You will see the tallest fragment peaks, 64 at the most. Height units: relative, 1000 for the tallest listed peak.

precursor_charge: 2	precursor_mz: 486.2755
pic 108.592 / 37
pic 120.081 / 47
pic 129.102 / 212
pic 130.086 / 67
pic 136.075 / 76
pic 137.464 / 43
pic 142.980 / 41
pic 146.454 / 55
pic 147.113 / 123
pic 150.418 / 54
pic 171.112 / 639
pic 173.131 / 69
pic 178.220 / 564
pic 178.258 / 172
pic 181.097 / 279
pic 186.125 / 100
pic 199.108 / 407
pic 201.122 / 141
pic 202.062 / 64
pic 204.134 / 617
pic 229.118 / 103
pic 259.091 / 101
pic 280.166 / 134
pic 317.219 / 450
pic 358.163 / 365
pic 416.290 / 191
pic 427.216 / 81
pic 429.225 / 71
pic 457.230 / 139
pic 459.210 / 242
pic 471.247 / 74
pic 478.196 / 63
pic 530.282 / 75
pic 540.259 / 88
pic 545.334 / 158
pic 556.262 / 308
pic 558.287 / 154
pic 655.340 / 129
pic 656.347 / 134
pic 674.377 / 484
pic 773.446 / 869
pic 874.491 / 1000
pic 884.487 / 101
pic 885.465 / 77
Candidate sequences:
1. PTVEEVLGK	secure, 99%
Modified residues: none | Intensity explained: 79% | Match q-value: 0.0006 | Source protein: Ferredoxin-dependent glutamate synthase (gltB, M9PRB3) | Position in protein: 140-148 | Neutral mass: 970.536 Da | Cleavage: one end was not made by the enzyme
Assignments: y1-18 129.102, y1-17 130.086, y1 147.113, a2 171.112, b2-18 181.097, y2-18 186.125, b2 199.108, internal-TV 201.122, y2 204.134, internal-VE 229.118, internal-EE 259.091, b3-18 280.166, y3 317.219, internal-VEE 358.163, y4 416.290, b4 427.216, internal-VEEV 457.230, internal-TVEE 459.210, internal-EEVL 471.247, y5 545.334, b5 556.262, b6 655.340, y6 674.377, y7 773.446, y8 874.491

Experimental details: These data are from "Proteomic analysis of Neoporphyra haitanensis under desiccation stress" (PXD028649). Biological source: Pyropia haitanensis. Proteolytic enzyme: trypsin. Spectra from Orbitrap Fusion Lumos, fragmentation method HCD.